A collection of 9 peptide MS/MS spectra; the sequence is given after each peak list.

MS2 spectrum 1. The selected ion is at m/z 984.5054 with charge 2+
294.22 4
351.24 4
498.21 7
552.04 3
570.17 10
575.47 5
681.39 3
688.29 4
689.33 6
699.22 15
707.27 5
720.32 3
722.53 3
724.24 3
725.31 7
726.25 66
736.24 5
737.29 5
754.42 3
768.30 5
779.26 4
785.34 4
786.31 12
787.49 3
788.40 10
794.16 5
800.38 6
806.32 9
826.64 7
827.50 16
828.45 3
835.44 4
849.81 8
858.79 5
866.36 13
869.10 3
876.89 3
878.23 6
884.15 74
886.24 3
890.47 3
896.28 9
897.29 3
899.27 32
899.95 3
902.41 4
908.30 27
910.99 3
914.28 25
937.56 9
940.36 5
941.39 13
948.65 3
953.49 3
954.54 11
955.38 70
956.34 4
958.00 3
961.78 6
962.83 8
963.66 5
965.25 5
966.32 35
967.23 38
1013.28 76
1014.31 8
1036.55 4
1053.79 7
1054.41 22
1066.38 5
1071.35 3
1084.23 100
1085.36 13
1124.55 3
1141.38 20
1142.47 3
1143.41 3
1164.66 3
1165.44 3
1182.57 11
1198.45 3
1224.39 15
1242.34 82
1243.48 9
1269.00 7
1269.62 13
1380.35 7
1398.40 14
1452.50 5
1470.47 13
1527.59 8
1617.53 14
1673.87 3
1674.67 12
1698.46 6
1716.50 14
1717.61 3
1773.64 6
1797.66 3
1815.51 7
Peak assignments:
y3 +VVK[Label:13C(6)] 351.24
y4 +F 498.21
y6 +PM 726.25
y7 +T 827.50
y8 +G 884.15
y9 +A 955.38
y10 +V 1054.41
y11 +Q 1182.57
y12 +S 1269.62
y13 +E 1398.40
y14 +E 1527.59
y15 +F 1674.67
y16 +V 1773.64
b5 570.17
b6 +E 699.22
b7 +S 786.31
b8 +Q 914.28
b9 +V 1013.28
b10 +A 1084.23
b11 +G 1141.38
b12 +T 1242.34
b14 +PM 1470.47
b15 +F 1617.53
b16 +V 1716.50
b17 +V 1815.51
b17++ 908.30
y8-H2O 866.36
y10-H2O 1036.55
b5-H2O 552.04
b7-H2O 768.30
b8-H2O 896.28
b10-H2O 1066.38
b12-H2O 1224.39
b14-H2O 1452.50
b17-H2O 1797.66
a8 886.24
b7 isotope 787.49
y7 isotope 828.45
y9 isotope 956.34
b9 isotope 1014.31
b10 isotope 1085.36
b11 isotope 1142.47
b12 isotope 1243.48
b16 isotope 1717.61
Best match: GHVFEESQVAGTPMFVVK[Label:13C(6)], 99%
Precursor error: +2.3 ppm | Intensity explained: 70% | Cleavages seen: 15 of 17 | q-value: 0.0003 | Species: Mus musculus | Order taken from the database: G1-H2, P13-M14

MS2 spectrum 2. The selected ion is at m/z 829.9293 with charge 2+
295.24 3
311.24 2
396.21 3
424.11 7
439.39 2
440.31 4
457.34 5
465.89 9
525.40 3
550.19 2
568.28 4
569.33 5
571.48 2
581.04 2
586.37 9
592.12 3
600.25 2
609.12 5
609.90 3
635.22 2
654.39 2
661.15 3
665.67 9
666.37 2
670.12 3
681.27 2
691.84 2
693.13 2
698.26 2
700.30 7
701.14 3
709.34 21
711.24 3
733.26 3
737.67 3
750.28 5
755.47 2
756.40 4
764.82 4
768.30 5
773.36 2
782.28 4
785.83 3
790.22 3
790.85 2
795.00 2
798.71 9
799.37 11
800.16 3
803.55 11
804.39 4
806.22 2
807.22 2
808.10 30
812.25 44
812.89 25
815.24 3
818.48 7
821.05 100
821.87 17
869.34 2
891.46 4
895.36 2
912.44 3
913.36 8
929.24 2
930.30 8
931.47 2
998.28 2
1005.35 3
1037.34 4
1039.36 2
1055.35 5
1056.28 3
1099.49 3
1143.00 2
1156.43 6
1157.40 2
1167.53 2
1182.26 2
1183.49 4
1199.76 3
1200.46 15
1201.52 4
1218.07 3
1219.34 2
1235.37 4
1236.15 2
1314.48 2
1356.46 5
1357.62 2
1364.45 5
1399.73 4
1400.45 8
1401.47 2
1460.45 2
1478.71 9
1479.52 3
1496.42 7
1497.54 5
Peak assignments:
y2 +NR[Label:13C(6)] 295.24
y3 +E 424.11
y5 +TE 654.39
y6 +N 768.30
y8 +TE 998.28
y9 +G 1055.35
b8 891.46
b9 +N 1005.35
b12 +TEE 1364.45
b13 +N 1478.71
y6-H2O 750.28
y9-H2O 1037.34
b5-H2O 586.37
p-H2O++ 821.05
y9 isotope 1056.28
Best match: R[Label:13C(6)]LQSIGTENTEENR[Label:13C(6)], 98%
Precursor error: +1.1 ppm | Intensity explained: 27% | Cleavages seen: 7 of 13 | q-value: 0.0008 | Order taken from the database: R1-I5, T7-E8, T10-E11

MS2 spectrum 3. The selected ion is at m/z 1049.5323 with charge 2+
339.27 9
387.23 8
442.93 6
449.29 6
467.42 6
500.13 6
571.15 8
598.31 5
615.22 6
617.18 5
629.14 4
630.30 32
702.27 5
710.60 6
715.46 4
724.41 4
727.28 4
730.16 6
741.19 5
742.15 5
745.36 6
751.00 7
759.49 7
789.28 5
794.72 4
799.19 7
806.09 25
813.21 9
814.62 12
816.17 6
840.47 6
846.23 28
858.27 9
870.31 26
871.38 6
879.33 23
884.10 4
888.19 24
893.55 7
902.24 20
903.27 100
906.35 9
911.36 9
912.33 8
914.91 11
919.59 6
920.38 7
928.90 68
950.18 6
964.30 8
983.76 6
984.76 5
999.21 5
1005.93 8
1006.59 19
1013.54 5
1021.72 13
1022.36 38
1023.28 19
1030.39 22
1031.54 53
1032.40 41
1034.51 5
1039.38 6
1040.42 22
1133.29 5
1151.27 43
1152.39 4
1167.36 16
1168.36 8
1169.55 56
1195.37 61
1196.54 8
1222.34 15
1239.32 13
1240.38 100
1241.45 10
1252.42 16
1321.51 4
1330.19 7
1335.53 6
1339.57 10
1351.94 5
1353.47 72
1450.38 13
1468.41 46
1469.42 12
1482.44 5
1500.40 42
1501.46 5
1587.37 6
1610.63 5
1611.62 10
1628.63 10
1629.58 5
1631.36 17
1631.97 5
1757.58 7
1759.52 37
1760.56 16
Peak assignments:
y3 +SVK[Label:13C(6)] 339.27
y5 +YQ 630.30
y7 +SE 846.23
y8 +G 903.27
y10 +EH 1169.55
y11 +A 1240.38
y12 +L 1353.47
y13 +F 1500.40
y14 +Q 1628.63
y14++ 814.62
y15 +E 1757.58
y15++ 879.33
y16++ +V 928.90
b6 745.36
b7 +L 858.27
b10 +AEH 1195.37
b11 +G 1252.42
b12 +S 1339.57
b13 +E 1468.41
b14 +Y 1631.36
b15 +Q 1759.52
y6-H2O 741.19
y11-H2O 1222.34
y12-H2O 1335.53
y13-H2O 1482.44
y14-H2O 1610.63
y14-NH3 1611.62
y15-H2O++ 870.31
b6-H2O 727.28
b7-H2O 840.47
b8-H2O 911.36
b12-H2O 1321.51
b13-H2O 1450.38
a9 1030.39
a10 1167.36
b10 isotope 1196.54
y11 isotope 1241.45
b13 isotope 1469.42
y13 isotope 1501.46
y14 isotope 1629.58
b15 isotope 1760.56
Best match: LQVEQFLAEHGSEYQSVK[Label:13C(6)], 99%
Precursor error: +1.3 ppm | Intensity explained: 61% | Cleavages seen: 13 of 17 | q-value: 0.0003 | Order taken from the database: L1-Q2, E9-H10, S16-K18

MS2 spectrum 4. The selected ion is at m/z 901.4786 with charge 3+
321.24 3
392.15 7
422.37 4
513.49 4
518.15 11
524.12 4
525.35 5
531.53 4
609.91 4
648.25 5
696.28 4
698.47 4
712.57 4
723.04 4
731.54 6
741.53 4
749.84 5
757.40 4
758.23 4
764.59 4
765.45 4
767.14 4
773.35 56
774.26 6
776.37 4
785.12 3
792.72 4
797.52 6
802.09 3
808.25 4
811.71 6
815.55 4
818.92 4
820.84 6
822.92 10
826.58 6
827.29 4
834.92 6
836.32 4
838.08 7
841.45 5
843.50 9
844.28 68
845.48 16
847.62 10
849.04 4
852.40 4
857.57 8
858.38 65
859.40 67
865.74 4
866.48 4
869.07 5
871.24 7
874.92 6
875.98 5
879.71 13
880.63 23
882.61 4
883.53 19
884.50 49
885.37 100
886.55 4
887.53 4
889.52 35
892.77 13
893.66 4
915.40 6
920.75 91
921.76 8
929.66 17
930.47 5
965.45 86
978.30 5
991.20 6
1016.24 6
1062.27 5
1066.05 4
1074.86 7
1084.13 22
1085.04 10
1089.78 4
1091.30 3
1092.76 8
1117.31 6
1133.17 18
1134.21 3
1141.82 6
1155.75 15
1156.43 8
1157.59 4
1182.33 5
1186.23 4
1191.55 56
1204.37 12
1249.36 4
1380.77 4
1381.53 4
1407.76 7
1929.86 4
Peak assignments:
y3 +PAK[Label:13C(6)] 321.24
y4 +A 392.15
y10 844.28
y11 +A 915.40
y18++ 749.84
y20++ +AA 820.84
y26++ 1092.76
y28++ +AD 1186.23
b5 518.15
b12 1133.17
b13 +A 1204.37
b21++ 929.66
b27++ 1155.75
b28++ +A 1191.55
y21-H2O++ 847.62
y26-H2O++ 1084.13
b20-H2O++ 885.37
y9 or b8 773.35
y23++ or b22++ 965.45
b12 isotope 1134.21
Best match: AFLADPSAFAAAAPAAAATTAAPAAAAAPAK[Label:13C(6)], 99%
Precursor error: -1.2 ppm | Intensity explained: 41% | Cleavages seen: 9 of 30 | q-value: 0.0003 | Species: Mus musculus | Order taken from the database: A1-L3, A4-D5, P6-A11, P14-T20, A22-A27, P29-K31

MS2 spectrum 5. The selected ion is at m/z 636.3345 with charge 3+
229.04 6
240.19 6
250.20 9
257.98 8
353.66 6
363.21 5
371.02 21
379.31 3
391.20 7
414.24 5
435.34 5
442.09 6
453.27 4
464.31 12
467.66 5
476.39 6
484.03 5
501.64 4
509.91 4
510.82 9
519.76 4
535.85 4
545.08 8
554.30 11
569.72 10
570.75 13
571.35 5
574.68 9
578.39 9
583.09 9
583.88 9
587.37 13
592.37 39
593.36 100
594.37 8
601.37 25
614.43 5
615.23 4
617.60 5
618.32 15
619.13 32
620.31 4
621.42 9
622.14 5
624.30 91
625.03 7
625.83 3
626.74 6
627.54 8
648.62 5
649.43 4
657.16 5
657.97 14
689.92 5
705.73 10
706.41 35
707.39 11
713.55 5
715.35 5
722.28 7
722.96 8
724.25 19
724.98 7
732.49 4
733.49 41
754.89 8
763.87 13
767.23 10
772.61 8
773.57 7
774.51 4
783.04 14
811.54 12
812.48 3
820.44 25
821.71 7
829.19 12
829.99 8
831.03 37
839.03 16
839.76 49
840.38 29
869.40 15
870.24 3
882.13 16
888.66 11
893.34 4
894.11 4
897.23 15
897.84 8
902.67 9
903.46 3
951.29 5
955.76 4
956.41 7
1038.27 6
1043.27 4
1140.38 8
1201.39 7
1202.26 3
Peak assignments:
y2 +PK[Label:13C(6)] 250.20
y3 +L 363.21
y4 +T 464.31
y5 +E 593.36
y6 +I 706.41
y7 +Y 869.40
y8 +S 956.41
y10++ +PS 570.75
y11++ +T 621.42
y12++ +H 689.92
y13++ +S 733.49
y14++ +V 783.04
y15++ +N 839.76
b2 +LD 229.04
b4 +NV 442.09
b7 +SHT 767.23
b9 +PS 951.29
b9++ 476.39
b10++ +S 519.76
b11 +Y 1201.39
b11++ 601.37
b12++ +I 657.97
b13++ +E 722.28
y15-H2O++ 831.03
y16-H2O++ 888.66
b10-H2O++ 510.82
b11-H2O++ 592.37
b14-H2O++ 763.87
b15-H2O++ 820.44
y5 isotope 594.37
y6 isotope 707.39
y7 isotope 870.24
b11 isotope 1202.26
Best match: LDNVSHTPSSYIETLPK[Label:13C(6)], 99%
Precursor error: +2.0 ppm | Intensity explained: 48% | Cleavages seen: 13 of 16 | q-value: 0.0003 | Species: Mus musculus | Order taken from the database: L1-D2, P8-S9, P16-K17

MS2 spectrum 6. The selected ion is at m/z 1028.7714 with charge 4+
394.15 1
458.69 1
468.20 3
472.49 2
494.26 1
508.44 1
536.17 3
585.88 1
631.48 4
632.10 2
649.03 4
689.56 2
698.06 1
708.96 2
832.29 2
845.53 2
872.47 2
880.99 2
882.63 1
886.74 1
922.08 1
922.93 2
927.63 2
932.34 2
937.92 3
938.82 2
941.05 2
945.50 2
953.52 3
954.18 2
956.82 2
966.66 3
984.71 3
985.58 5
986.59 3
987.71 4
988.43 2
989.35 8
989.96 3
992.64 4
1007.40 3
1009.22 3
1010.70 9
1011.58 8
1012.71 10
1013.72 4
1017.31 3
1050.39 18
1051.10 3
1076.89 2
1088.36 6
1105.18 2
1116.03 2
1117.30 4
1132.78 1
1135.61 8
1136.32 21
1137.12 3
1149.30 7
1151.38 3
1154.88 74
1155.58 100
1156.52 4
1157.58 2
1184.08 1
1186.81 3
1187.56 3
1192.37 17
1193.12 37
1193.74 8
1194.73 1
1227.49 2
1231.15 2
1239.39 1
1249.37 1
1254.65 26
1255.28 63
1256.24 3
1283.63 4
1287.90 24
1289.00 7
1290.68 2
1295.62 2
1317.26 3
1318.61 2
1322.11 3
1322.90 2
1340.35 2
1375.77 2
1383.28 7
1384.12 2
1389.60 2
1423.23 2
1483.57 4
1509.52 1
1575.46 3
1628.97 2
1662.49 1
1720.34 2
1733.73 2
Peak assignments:
y9 987.71
y15++ 872.47
y23++ 1383.28
y25++ +SL 1483.57
y25+++ 989.35
y27++ +LA 1575.46
y30+++ +GSI 1136.32
y31+++ +G 1155.58
y32+++ +I 1193.12
y33+++ +W 1255.28
b4 536.17
Best match: YSVWIGGSILASLSTFQQMWISK[Label:13C(6)]QEYDESGPSIVHR[Label:13C(6)], 99%
Precursor error: +0.3 ppm | Intensity explained: 39% | Cleavages seen: 9 of 35 | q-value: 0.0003 | Order taken from the database: Y1-V3, G7-I9, L10-A11, S12-L13, S14-I21, S22-D27, E28-R36

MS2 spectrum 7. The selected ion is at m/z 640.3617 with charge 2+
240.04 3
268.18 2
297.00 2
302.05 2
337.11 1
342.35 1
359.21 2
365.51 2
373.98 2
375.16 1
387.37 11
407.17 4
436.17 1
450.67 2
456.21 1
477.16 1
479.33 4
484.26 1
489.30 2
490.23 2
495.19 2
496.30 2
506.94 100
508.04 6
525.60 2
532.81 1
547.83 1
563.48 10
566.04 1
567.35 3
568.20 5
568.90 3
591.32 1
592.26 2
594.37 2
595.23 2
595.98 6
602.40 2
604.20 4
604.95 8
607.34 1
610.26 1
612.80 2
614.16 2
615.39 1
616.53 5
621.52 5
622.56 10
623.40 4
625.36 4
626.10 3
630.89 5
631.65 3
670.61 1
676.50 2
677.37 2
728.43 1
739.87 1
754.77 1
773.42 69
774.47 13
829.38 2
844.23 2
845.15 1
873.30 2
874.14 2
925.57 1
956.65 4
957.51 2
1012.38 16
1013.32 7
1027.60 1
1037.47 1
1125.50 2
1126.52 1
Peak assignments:
y3 +PER[Label:13C(6)] 407.17
y7 773.42
y7++ 387.37
y8 +A 844.23
y10 +PA 1012.38
y11 +L 1125.50
y11++ 563.48
b7 604.20
b10 +PTA 873.30
b6-H2O 489.30
a3 240.04
y10++ or b6 506.94
y7 isotope 774.47
y8 isotope 845.15
y10 isotope 1013.32
y11 isotope 1126.52
Best match: GPLPAAPPTAPER[Label:13C(6)], 99%
Precursor error: +4.7 ppm | Intensity explained: 63% | Cleavages seen: 6 of 12 | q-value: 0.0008 | Species: Mus musculus | Order taken from the database: G1-P2, P4-A5, P8-A10, P11-R13

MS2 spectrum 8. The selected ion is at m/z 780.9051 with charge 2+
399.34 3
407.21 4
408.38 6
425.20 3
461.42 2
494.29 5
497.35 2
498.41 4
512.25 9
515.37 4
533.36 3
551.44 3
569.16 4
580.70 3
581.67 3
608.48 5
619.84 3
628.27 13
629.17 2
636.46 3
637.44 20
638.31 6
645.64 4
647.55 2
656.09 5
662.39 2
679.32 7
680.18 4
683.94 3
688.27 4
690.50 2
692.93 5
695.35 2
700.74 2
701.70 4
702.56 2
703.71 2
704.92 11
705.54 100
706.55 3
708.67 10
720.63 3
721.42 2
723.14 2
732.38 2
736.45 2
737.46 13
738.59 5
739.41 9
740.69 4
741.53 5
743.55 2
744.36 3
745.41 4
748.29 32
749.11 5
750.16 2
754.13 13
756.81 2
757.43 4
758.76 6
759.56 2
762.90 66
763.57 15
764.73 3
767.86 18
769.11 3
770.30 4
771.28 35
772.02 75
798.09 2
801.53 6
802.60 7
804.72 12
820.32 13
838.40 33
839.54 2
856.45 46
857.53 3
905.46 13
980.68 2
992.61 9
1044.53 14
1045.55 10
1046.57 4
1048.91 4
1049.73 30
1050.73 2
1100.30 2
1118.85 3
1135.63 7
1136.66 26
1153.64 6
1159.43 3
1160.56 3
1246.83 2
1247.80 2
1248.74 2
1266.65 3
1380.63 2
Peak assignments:
y3 +LNR[Label:13C(6)] 408.38
y5 +SI 608.48
y6 +P 705.54
y7 +V 804.72
y8 +T 905.46
y9 +S 992.61
y10 +G 1049.73
y11 +S 1136.66
y12++ +H 637.44
b4 425.20
b5 +S 512.25
b8 +GST 757.43
b9 +V 856.45
b12 +PSI 1153.64
b13 +L 1266.65
b14 +N 1380.63
b4-H2O 407.21
b5-H2O 494.29
b8-H2O 739.41
b9-H2O 838.40
b12-H2O 1135.63
b13-H2O 1248.74
a7 628.27
p-H2O++ 772.02
y6 isotope 706.55
b9-H2O isotope 839.54
b9 isotope 857.53
y10 isotope 1050.73
Best match: GTEHSGSTVPSILNR[Label:13C(6)], 99%
Precursor error: -2.7 ppm | Intensity explained: 50% | Cleavages seen: 11 of 14 | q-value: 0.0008 | Species: Mus musculus | Order taken from the database: G1-E3, S11-I12

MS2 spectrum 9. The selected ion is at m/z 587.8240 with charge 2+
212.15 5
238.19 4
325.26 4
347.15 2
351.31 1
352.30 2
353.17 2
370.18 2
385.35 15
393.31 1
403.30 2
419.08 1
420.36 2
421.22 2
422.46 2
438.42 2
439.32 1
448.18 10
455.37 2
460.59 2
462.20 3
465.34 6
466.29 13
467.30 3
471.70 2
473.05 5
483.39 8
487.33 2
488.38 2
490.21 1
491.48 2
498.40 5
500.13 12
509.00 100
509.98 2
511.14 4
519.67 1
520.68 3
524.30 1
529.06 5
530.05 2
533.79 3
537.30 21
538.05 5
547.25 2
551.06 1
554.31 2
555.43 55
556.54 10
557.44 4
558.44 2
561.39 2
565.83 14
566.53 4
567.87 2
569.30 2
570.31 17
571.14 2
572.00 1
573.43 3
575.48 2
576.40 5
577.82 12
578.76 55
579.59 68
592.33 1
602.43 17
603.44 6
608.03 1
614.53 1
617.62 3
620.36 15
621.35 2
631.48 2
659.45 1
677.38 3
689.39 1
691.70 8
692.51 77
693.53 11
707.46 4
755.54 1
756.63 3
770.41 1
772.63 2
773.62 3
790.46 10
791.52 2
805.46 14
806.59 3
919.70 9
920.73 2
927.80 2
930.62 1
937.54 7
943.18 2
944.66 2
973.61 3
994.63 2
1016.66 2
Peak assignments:
y3 +FGR[Label:13C(6)] 385.35
y4 +L 498.40
y5 +G 555.43
y6 +H 692.51
y7 +L 805.46
y7++ 403.30
y8 +N 919.70
y9 +P 1016.66
y9++ 509.00
y10++ +G 537.30
b5 483.39
b6 +H 620.36
b7 +G 677.38
b8 +L 790.46
b9 +F 937.54
b5-H2O 465.34
b5-NH3 466.29
b6-H2O 602.43
a5 455.37
p-H2O++ 578.76
b5-NH3 isotope 467.30
y5 isotope 556.54
b6 isotope 621.35
y6 isotope 693.53
b8 isotope 791.52
y7 isotope 806.59
y8 isotope 920.73
Best match: TGPNLHGLFGR[Label:13C(6)], 99%
Precursor error: -1.3 ppm | Intensity explained: 61% | Cleavages seen: 9 of 10 | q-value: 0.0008 | Order taken from the database: G10-R11

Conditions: Sample origin: Mus musculus. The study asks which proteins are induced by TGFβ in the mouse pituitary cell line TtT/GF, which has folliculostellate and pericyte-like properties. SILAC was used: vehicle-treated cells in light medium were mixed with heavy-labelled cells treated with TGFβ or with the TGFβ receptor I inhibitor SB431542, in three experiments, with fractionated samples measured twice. Proteins were proteolysed with trypsin. What were the spectra measured on? LTQ Orbitrap. Fragments were measured at unit resolution, so match them within 0.5 m/z.